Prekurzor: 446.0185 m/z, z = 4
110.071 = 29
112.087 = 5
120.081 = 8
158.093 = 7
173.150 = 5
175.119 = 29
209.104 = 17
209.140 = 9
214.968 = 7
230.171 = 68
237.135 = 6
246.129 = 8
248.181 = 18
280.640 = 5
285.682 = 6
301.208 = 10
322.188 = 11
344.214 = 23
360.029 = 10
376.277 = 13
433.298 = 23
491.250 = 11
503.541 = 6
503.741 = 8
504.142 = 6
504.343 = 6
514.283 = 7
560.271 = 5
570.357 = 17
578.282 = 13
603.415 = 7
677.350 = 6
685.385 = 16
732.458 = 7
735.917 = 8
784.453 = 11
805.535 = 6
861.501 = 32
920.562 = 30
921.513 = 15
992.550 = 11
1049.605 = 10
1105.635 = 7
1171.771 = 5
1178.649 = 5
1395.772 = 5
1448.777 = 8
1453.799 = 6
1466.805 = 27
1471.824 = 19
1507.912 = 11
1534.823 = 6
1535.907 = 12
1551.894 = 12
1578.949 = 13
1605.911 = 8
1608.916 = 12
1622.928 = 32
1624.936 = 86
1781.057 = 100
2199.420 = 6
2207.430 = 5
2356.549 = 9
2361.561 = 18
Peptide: [TMT6plex]-AFK[TMT6plex]DEEK[TMT6plex]AR
Certainty: near certain, 99%
Mods: a TMT 6/10/11-plex tag on the N-terminus, a TMT 6/10/11-plex tag on K3 and a TMT 6/10/11-plex tag on K7; Chemical formula: C71[13C]12H136N17[15N]3O22; Theoretical neutral mass: 1780.0452 Da; Mass error: -0.2 ppm; From protein: TNFAIP3-interacting protein 1 (TNIP1, Q15025); Species: Homo sapiens; Precursor neutral mass: 1780.045 Da
Fragment annotation:
| m/z | ion |
|---|---|
| 112.087 | imm. R-NH3 |
| 120.081 | imm. F |
| 158.093 | y1-NH3 |
| 175.119 | y1 |
| 230.171 | tag ion |
| 301.208 | b1 |
| 603.415 | y3 |
| 732.458 | y4 |
| 805.535 | b3 |
| 861.501 | y5 |
| 920.562 | b4 |
| 1049.605 | b5 |
| 1178.649 | b6 |
| 1507.912 | a7 |
| 1535.907 | b7 |
| 1781.057 | precursor |

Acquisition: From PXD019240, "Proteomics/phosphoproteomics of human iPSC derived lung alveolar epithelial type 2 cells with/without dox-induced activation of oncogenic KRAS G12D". The sample comes from Homo sapiens. Sample conditions: strain: iPSC line with NKX2-1 GFP and SFTPC tdTomato reporters; material: iPSC-derived alveolar epithelial type 2 cells; genotype: doxycycline-inducible KRAS G12D in AAVS1; extract: whole proteome; tmt mix: doxycycline vs vehicle. Digestion was done with trypsin. Run on Q Exactive HF-X. Fragments with a clear isotope pattern were recalculated as singly charged ions.